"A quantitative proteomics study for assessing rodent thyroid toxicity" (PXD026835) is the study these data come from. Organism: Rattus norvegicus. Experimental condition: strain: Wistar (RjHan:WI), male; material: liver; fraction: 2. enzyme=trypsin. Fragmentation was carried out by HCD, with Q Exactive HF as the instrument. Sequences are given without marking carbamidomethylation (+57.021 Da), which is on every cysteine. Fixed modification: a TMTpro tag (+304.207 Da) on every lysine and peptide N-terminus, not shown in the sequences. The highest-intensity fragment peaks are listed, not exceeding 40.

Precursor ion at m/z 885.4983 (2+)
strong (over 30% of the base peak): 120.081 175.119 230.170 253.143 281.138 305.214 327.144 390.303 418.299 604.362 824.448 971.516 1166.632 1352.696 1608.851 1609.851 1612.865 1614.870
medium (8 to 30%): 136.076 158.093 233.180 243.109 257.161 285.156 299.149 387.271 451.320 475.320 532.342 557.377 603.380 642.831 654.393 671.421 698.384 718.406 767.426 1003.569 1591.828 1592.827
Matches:
1. LGEYGFQNAVLVR: 0.99
Mods: only the fixed ones
Elemental formula: C75[13C]7H129N19[15N]2O22
Calculated monoisotopic mass: 1768.9797 Da
Precursor mass error: +1.3 ppm
Matched intensity: 55%
Protein match: Albumin (Alb, P02770)
Residues: 422-434
Organism: Rattus norvegicus
Precursor neutral mass: 1768.982 Da
Residues the ladder does not order: A9-V10, L11-V12
Ions assigned: y1 (175.119) | intact tag (305.214) | imm F (120.081) | b1 (418.299) | b5 (824.448) | a1 (390.303) | y10 (1166.632) | y12 (1352.696) | b3 (604.362) | b6 (971.516) | imm Y (136.076) | b4 (767.426) | y9 (1003.569) | y2-NH3 (257.161) | y1-NH3 (158.093) | y5 (557.377) | y3 (387.271) | b2 (475.320) | y6 (671.421) | internal-QN (243.109) | y6-NH3 (654.393) | internal-NAV (285.156)